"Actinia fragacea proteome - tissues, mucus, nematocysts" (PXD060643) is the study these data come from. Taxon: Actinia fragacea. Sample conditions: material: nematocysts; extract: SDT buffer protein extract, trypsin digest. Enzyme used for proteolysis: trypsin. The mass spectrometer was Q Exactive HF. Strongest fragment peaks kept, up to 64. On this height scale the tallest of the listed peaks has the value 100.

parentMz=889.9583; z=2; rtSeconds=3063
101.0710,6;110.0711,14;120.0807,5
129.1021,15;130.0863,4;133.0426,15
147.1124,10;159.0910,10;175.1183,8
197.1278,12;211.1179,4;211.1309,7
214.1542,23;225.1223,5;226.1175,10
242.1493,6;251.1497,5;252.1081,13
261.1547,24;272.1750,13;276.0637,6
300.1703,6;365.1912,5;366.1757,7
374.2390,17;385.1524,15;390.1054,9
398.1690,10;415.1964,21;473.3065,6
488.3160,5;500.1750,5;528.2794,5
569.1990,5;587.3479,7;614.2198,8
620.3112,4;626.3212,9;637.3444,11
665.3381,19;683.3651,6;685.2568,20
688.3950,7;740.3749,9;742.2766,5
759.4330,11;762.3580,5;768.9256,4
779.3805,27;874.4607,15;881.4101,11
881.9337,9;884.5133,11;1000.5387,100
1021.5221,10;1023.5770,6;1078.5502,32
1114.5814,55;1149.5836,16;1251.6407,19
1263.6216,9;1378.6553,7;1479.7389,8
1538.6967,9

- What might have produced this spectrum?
  WIDLHNPATNEVITR
Match confidence: 90%

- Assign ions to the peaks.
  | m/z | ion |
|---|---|
| 175.1183 | y1 |
| 488.3160 | y4 |
| 1000.5387 | y9 |
| 1114.5814 | y10 |
| 1251.6407 | y11 |
| 626.3212 | y11++ |
| 1479.7389 | y13 |
| 740.3749 | y13++ |
| 300.1703 | b2 |
| 415.1964 | b3 |
| 528.2794 | b4 |
| 665.3381 | b5 |
| 779.3805 | b6 |
| 762.3580 | b6-NH3 |
| 272.1750 | a2 |
| 637.3444 | a5 |
| 251.1497 | int LH |
| 252.1081 | int HN |
| 365.1912 | int LHN |
| 366.1757 | int DLH |
| 110.0711 | imm(H) |
| 159.0910 | imm(W) |
Likely co-fragmented peptide: QLC[Carbamidomethyl]DNAGFDATNVLNK, 2+, precursor 890.42. Ions: y1 147.1124, b2 242.1493, y2 261.1547, y3 374.2390, y4 473.3065, y5 587.3479, y6 688.3950, y7 759.4330, y8 874.4607, y9 1021.5221, y10 1078.5502, y11 1149.5836, y12 1263.6216, y13 1378.6553